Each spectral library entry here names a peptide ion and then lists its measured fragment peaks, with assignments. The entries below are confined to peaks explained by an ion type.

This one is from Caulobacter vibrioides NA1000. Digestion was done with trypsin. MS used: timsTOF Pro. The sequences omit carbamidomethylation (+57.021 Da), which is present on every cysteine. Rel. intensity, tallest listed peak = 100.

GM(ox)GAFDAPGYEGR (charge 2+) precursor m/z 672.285
262.0901 10 b3
318.1460 3 internal-PGY
333.1241 12 b4
405.1757 4 internal-AFDA
407.1544 8 internal-GYEG
416.1894 5 b5-64
452.1921 8 a5
480.1992 5 b5
524.2371 6 y4
531.2170 13 b6-64
581.2677 3 y5
595.2095 5 b6
602.2572 16 b7-64
640.2883 11 prec-64^2
643.7774 8 y12^2
648.2410 6 b7-18
678.3224 100 y6
749.3498 24 y7
864.3764 24 y8
983.3832 5 b10
1011.4485 30 y9
1082.4802 18 y10
Posterior probability: 99%